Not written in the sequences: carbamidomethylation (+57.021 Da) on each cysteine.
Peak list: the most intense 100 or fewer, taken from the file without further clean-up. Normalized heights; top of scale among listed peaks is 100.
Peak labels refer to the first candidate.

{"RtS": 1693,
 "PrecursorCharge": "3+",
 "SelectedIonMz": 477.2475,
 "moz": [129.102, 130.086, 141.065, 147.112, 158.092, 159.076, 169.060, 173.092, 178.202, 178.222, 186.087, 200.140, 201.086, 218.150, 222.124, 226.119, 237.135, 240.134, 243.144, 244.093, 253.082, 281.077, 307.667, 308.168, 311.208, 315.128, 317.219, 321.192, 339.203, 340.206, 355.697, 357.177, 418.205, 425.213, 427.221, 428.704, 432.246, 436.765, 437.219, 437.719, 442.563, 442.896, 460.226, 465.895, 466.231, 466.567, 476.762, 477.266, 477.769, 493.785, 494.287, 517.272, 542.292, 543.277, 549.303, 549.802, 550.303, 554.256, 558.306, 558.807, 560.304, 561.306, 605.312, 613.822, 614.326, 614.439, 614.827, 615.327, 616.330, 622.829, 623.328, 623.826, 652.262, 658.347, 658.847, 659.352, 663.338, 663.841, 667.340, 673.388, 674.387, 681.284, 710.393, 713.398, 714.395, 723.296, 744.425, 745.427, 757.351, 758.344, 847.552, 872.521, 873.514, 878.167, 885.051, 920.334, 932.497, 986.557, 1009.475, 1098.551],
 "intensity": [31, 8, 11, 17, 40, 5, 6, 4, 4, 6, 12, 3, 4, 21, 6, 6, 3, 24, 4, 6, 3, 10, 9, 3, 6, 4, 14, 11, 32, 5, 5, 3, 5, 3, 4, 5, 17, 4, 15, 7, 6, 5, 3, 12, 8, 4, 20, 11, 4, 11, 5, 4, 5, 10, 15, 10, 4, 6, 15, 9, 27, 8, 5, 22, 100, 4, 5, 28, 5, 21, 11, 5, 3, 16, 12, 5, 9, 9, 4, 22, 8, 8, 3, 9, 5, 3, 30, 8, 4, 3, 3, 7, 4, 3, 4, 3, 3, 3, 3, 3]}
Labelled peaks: {"147.112": "y1 +K", "218.150": "y2 +A", "317.219": "y3 +V", "432.246": "y4 +D", "560.304": "y5 +Q", "673.388": "y6 +I", "744.425": "y7 +A", "872.521": "y8 +K", "436.765": "y8++", "986.557": "y9 +N", "493.785": "y9++", "558.306": "y10++ +E", "622.829": "y11++ +E", "658.347": "y12++ +A", "186.087": "b2 +NA", "315.128": "b3 +E", "757.351": "b7", "129.102": "y1-H2O", "130.086": "y1-NH3", "200.140": "y2-H2O", "542.292": "y5-H2O", "543.277": "y5-NH3", "549.303": "y10-H2O++", "613.822": "y11-H2O++", "169.060": "b2-NH3", "158.092": "a2", "173.092": "int. AE-CO", "201.086": "int. AE", "243.144": "int. NK", "244.093": "int. EN", "357.177": "int. IQD", "494.287": "y9++ isotope", "549.802": "y10-H2O++ isotope", "550.303": "y10-H2O++ 2nd isotope", "558.807": "y10++ isotope", "561.306": "y5 isotope", "623.328": "y11++ isotope", "623.826": "y11++ 2nd isotope", "658.847": "y12++ isotope", "659.352": "y12++ 2nd isotope", "674.387": "y6 isotope", "745.427": "y7 isotope"}
Proposed peptide: NAEENKAIQDVAK
Confidence in the match: 0.99
Other candidates: none
Modifications: none
Precursor error: -0.1 ppm
Matched intensity: 50%
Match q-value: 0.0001
Precursor neutral mass: 1428.721 Da

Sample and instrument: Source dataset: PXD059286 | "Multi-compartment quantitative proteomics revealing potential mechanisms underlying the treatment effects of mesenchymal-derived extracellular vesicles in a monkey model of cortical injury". This one is from Macaca mulatta. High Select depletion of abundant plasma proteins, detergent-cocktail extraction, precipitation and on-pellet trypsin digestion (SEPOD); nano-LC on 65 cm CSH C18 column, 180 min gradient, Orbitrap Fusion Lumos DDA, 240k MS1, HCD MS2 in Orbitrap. Conditions of this sample: material: depleted plasma; health: cortical injury of primary motor cortex; time: 14 days after injury (before second infusion). The proteins had been digested by trypsin. These are HCD spectra acquired on Orbitrap Fusion Lumos.